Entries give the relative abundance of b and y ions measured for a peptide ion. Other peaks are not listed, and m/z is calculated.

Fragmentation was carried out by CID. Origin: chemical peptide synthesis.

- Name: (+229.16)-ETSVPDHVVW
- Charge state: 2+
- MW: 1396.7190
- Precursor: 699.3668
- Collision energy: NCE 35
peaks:
mz=547.788, int=100, ann=b8++
mz=597.322, int=95, ann=b9++
mz=498.253, int=69, ann=b7++
mz=646.361, int=14, ann=b4+
mz=858.441, int=9, ann=b6+
mz=752.373, int=6, ann=y6+
mz=547.292, int=4, ann=b3+
mz=995.500, int=3, ann=b7+
mz=1094.568, int=3, ann=b8+
mz=540.293, int=2, ann=y4+
mz=304.166, int=1, ann=y2+
//

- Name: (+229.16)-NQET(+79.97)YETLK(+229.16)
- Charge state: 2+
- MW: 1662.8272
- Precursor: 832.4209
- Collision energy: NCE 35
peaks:
mz=882.513, int=100, ann=y5+
mz=376.276, int=52, ann=y1+
mz=590.407, int=38, ann=y3+
mz=489.360, int=33, ann=y2+
mz=719.450, int=31, ann=y4+
mz=601.314, int=23, ann=b3+
mz=1074.434, int=21, ann=b6+
mz=344.213, int=10, ann=b1+
mz=472.272, int=10, ann=b2+
mz=1288.566, int=8, ann=b8+
mz=945.392, int=7, ann=b5+
mz=1063.527, int=7, ann=y6+
mz=660.818, int=5, ann=y8++
mz=1192.570, int=5, ann=y7+
mz=596.789, int=3, ann=y7++
mz=360.229, int=2, ann=y4++
//

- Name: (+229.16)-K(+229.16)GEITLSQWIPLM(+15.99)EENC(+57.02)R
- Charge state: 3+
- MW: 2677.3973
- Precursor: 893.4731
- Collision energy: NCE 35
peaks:
mz=807.985, int=100, ann=b10++
mz=751.443, int=75, ann=b9++
mz=1064.450, int=73, ann=y8+
mz=658.403, int=30, ann=b8++
mz=1177.534, int=10, ann=y9+
mz=532.729, int=9, ann=y8++
mz=594.374, int=7, ann=b7++
mz=550.858, int=6, ann=b6++
mz=1614.962, int=6, ann=b10+
mz=644.450, int=5, ann=b2+
mz=1363.613, int=5, ann=y10+
mz=494.316, int=4, ann=b5++
mz=789.856, int=4, ann=y12++
mz=854.313, int=4, ann=y6+
mz=387.250, int=3, ann=b3++
mz=589.271, int=3, ann=y9++
mz=707.278, int=3, ann=y5+
mz=773.492, int=3, ann=b3+
mz=967.397, int=3, ann=y7+
mz=1100.708, int=3, ann=b6+
mz=1315.799, int=3, ann=b8+
mz=449.193, int=2, ann=y3+
mz=578.235, int=2, ann=y4+
mz=587.428, int=2, ann=b1+
mz=682.310, int=2, ann=y10++
mz=746.340, int=2, ann=y11++
mz=856.511, int=2, ann=b11++
mz=913.053, int=2, ann=b12++
mz=986.571, int=2, ann=b13++
mz=987.624, int=2, ann=b5+
mz=1046.495, int=2, ann=y17++
mz=1115.613, int=2, ann=b15++
mz=1187.740, int=2, ann=b7+
mz=1252.650, int=2, ann=b17++
mz=1501.878, int=2, ann=b9+
mz=443.792, int=1, ann=b4++
mz=1491.672, int=1, ann=y11+
mz=1578.704, int=1, ann=y12+
//

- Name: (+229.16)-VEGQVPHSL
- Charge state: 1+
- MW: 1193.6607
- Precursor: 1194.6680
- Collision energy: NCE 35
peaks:
mz=742.430, int=100, ann=b5+
mz=643.361, int=57, ann=b4+
mz=976.541, int=15, ann=b7+
mz=1063.573, int=15, ann=b8+
mz=458.281, int=7, ann=b2+
mz=515.303, int=5, ann=b3+
mz=737.394, int=5, ann=y7+
mz=866.437, int=5, ann=y8+
mz=453.246, int=4, ann=y4+
mz=839.482, int=2, ann=b6+
//